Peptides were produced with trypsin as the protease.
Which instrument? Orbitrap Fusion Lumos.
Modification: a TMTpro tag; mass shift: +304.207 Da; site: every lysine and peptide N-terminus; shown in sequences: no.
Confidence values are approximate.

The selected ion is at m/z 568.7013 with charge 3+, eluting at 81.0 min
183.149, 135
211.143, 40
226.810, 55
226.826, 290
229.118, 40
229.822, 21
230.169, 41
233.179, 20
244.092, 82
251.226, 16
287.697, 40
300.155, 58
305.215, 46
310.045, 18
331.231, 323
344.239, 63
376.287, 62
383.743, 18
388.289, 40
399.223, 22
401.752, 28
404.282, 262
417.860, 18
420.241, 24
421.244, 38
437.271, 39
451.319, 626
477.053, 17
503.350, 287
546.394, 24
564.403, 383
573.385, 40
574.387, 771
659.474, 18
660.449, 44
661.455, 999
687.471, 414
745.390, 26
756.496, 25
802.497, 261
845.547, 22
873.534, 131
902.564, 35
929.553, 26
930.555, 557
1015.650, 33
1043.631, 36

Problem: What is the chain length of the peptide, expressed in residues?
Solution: Length: 11 residues.

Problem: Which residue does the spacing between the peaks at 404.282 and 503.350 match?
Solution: For a gap of 99.068, the match is valine (V), with residue mass 99.068.

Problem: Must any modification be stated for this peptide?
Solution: Yes, specifically deamidation on N5.

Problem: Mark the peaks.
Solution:
- y1 +K, 451.32
- y2 +L, 564.40
- y3 +P, 661.46
- y3^2, 331.23
- b1 +V, 404.28
- b2 +V, 503.35
- b3 +A, 574.39
- b4 +L, 687.47
- b5 +N(deam), 802.50
- b6 +A, 873.53
- b7 +G, 930.56
- b8 +I, 1043.63
- a1, 376.29
- a3, 546.39
- a4, 659.47
- a7, 902.56
- a8, 1015.65
- IP-CO internal, 183.15
- IP internal, 211.14
- LN(deam) internal, 229.12
- N(deam)AG internal, 244.09
- ALN(deam) internal, 300.16
- VALN(deam) internal, 399.22
- cleaved tag, 305.22

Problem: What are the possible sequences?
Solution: VVALN(deam)AGIPLK (prob. 99%)

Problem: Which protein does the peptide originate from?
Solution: Acetyl-CoA acyltransferase (Bd1835, Q6MM13), residues 71 to 81.

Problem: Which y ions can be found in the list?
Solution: y1, y2 and y3.

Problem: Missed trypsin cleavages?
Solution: No missed cleavages.